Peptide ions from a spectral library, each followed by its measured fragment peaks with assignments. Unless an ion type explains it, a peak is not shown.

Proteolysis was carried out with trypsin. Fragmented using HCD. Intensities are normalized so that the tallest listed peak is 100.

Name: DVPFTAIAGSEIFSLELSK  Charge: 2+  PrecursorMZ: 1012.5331
1209.634:100 (y11)
1280.670:98 (y12)
417.212:60 (PFTA internal)
1393.751:44 (y13)
328.166:36 (PFT-H2O internal)
346.174:33 (PFT internal)
1565.837:26 (y15)
1464.802:25 (y14)
823.449:24 (y7)
1183.604:24 (b12-H2O)
676.388:21 (y6)
613.304:20 (b6-H2O)
530.294:19 (PFTAI internal)
476.273:17 (y4)
187.108:16 (a2)
936.534:16 (y8)
120.080:15 (imm F)
312.155:15 (b3)
459.238:13 (y4-NH3)
1152.610:12 (y10)
631.302:12 (b6)
347.232:10 (y3)
Est. probability: 99%

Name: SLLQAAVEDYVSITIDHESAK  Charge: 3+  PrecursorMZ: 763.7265
1100.557:100 (y10)
201.123:62 (b2)
173.127:58 (a2)
900.445:44 (y8)
242.149:39 (AAV internal)
924.464:29 (y17++)
799.398:26 (y7)
1199.615:26 (y11)
888.943:25 (y16++)
1013.546:24 (y9)
571.292:21 (y5)
136.076:21 (imm Y)
129.102:20 (y1-H2O)
686.321:17 (y6)
344.145:17 (VED internal)
314.215:13 (b3)
Est. probability: 99%

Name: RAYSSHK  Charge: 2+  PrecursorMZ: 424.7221
415.718:100 (prec-H2O++)
565.273:97 (b5)
110.071:96 (imm H)
129.102:63 (y1-H2O)
702.333:59 (b6)
674.335:55 (y6-H2O)
147.112:51 (y1)
337.672:39 (y6-H2O++)
130.085:37 (y1-NH3)
84.080:34 (imm K-NH3)
547.264:32 (b5-H2O)
537.277:29 (a5)
284.171:14 (y2)
342.664:12 (b6-H2O++)
478.242:12 (b4)
351.670:11 (b6++)
266.161:10 (y2-H2O)
685.305:8 (b6-NH3)
692.340:6 (y6)
684.320:6 (b6-H2O)
391.208:6 (b3)
101.107:5 (imm K)
112.086:4 (imm R-NH3)
136.074:4 (imm Y)
225.098:4 (SH internal)
Est. probability: 90%

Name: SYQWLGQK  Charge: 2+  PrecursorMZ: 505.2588
223.107:100 (a2)
129.101:66 (y1-H2O)
86.096:44 (imm L/I)
759.414:36 (y6)
631.356:32 (y5)
332.191:31 (y3)
742.385:27 (y6-NH3)
445.276:24 (y4)
147.112:20 (y1)
136.074:16 (imm Y)
251.102:16 (b2)
101.070:13 (imm Q)
379.155:10 (b3)
130.085:8 (y1-NH3)
84.081:7 (imm K-NH3)
Est. probability: 99%